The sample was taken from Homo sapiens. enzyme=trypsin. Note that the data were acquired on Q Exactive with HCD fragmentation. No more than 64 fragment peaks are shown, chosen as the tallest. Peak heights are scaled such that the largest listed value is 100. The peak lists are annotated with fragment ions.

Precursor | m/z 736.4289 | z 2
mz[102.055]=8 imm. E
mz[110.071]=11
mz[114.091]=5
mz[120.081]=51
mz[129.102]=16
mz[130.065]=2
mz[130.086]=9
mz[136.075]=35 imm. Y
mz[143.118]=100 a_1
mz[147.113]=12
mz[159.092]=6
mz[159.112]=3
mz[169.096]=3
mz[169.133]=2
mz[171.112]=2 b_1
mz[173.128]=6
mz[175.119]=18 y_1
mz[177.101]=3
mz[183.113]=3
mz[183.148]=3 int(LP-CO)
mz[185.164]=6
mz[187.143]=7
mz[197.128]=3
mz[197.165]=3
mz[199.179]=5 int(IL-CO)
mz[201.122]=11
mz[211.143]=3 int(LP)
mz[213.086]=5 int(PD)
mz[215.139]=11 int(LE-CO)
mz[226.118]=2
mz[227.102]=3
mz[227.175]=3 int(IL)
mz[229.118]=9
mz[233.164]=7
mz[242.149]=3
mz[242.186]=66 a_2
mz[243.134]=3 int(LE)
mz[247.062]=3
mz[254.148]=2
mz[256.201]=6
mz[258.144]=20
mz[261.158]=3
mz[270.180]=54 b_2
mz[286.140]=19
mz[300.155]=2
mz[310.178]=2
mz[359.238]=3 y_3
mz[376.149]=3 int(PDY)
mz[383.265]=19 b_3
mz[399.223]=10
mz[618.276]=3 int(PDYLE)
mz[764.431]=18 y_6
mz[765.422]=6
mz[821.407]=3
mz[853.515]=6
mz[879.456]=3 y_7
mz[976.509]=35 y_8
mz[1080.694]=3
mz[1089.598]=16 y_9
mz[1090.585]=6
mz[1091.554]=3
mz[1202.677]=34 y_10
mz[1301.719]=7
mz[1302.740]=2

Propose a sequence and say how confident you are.
* (+57.02)-IVILPDYLEIAR (85%)

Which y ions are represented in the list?
y1, y3, y6, y7, y8, y9 and y10.

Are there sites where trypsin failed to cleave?
No missed cleavages.